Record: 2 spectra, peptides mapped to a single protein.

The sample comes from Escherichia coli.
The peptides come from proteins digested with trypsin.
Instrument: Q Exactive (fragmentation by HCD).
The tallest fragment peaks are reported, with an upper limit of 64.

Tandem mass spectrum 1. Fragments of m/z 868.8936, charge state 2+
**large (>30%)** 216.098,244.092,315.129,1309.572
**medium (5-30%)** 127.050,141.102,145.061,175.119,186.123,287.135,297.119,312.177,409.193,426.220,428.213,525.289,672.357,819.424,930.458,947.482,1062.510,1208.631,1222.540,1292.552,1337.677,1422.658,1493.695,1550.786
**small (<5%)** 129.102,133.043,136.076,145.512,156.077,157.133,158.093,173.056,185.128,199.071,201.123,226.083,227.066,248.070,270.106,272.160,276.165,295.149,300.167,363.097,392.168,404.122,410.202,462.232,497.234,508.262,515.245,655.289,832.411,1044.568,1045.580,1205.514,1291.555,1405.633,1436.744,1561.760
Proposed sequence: (cam)-DAALSC(cam)DQFFVNHR, probability 85% / D(cam)AALSC(cam)DQFFVNHR, probability 5%
Identified fragments, taking the likeliest candidate: 133.043 -> Imm-C(cam) | 145.061 -> a1 | 157.133 -> internal-AL-CO | 158.093 -> y1-NH3 | 173.056 -> b1 | 175.119 -> y1 | 185.128 -> internal-AL | 201.123 -> internal-LS | 216.098 -> a2 | 226.083 -> b2-H2O | 244.092 -> b2 | 248.070 -> internal-SC(cam) | 272.160 -> internal-ALS | 287.135 -> a3 | 295.149 -> y2-NH3 | 297.119 -> b3-H2O | 312.177 -> y2 | 315.129 -> b3 | 363.097 -> internal-SC(cam)D | 404.122 -> internal-C(cam)DQ | 409.193 -> y3-NH3 | 410.202 -> b4-H2O | 426.220 -> y3 | 428.213 -> b4 | 497.234 -> b5-H2O | 508.262 -> y4-NH3 | 515.245 -> b5 | 525.289 -> y4 | 655.289 -> y10++ | 672.357 -> y5 | 819.424 -> y6 | 930.458 -> y7-NH3 | 947.482 -> y7 | 1062.510 -> y8 | 1205.514 -> y9-NH3 | 1222.540 -> y9 | 1291.555 -> y10-H2O | 1292.552 -> y10-NH3 | 1309.572 -> y10 | 1405.633 -> y11-NH3 | 1422.658 -> y11 | 1493.695 -> y12

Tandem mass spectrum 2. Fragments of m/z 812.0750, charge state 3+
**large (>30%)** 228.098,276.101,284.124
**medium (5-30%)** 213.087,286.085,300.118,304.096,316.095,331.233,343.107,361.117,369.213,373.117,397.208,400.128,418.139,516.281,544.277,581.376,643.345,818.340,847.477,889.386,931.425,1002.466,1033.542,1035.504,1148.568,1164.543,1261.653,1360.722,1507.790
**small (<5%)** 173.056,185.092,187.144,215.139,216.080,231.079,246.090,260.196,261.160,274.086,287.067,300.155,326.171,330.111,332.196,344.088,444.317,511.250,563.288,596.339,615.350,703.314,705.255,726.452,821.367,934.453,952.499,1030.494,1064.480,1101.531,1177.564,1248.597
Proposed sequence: (cam)-DMGGLPDALFVIDADHEHIAIK, probability 85%
Identified fragments: 173.056 -> b1 | 246.090 -> internal-MGG | 260.196 -> y2 | 276.101 -> a2 | 284.124 -> internal-PDA | 286.085 -> b2-H2O | 300.155 -> internal-DAL | 304.096 -> b2 | 326.171 -> internal-LPD | 331.233 -> y3 | 332.196 -> internal-ALF | 343.107 -> b3-H2O | 361.117 -> b3 | 397.208 -> internal-LPDA | 400.128 -> b4-H2O | 418.139 -> b4 | 444.317 -> y4 | 544.277 -> internal-PDALF | 581.376 -> y5 | 643.345 -> internal-PDALFV | 847.477 -> y7 | 952.499 -> y17++ | 1033.542 -> y9 | 1148.568 -> y10 | 1261.653 -> y11 | 1360.722 -> y12 | 1507.790 -> y13

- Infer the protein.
  Small ribosomal subunit protein uS2 (rpsB, P0A7V2).

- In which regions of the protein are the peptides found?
  DAALSCDQFFVNHR (82-95), DMGGLPDALFVIDADHEHIAIK (153-174).

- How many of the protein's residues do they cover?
  36 of 241 residues covered (15%).